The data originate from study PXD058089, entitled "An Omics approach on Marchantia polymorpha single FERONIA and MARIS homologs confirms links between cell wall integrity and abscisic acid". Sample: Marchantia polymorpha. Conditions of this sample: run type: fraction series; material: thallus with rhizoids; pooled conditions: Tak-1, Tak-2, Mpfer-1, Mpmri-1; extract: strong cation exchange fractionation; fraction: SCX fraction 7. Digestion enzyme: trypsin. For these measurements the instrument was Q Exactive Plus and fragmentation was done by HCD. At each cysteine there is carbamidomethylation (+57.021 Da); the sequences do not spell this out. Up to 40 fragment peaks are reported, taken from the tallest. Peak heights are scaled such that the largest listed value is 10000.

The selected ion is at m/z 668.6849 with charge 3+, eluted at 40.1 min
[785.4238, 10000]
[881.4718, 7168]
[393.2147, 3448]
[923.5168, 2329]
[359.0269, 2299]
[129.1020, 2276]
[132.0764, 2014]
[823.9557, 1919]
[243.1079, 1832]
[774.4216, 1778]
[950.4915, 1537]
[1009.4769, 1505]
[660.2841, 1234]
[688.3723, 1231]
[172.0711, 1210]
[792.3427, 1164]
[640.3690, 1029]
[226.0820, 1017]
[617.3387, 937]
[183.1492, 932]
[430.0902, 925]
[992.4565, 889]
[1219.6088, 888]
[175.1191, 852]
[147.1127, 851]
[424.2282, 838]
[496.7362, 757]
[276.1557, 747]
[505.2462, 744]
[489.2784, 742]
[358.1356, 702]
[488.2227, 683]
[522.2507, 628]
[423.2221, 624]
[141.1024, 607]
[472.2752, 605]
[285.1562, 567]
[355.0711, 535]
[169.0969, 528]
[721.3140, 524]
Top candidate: NQDVNRPAGGPIPAQQSVR, very strong
Theoretical neutral mass: 2003.0297 Da
Precursor error: +1.6 ppm
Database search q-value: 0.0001
Organism: Marchantia polymorpha
Observed mass: 2003.033 Da
Peak labels:
- y(7), 785.4238
- y(17)++, 881.4718
- y(7)++, 393.2147
- y(16)++, 823.9557
- b(2), 243.1079
- y(15)++, 774.4216
- b(10), 1009.4769
- y(6), 688.3723
- b(2)-NH3, 226.0820
- y(5), 617.3387
- b(10)-NH3, 992.4565
- b(12), 1219.6088
- y(1), 175.1191
- b(10)-NH3++, 496.7362
- b(10)++, 505.2462
- y(4), 489.2784
- b(3), 358.1356
- int(PA-CO), 141.1024
- int(PA), 169.0969
Apparently also in the isolation window: GNIKPSVPAPVEK (2+), giving y(1) 147.1127, b(2) 172.0711, y(2) 276.1557, b(3) 285.1562, y(4) 472.2752, y(6) 640.3690, y(9) 923.5168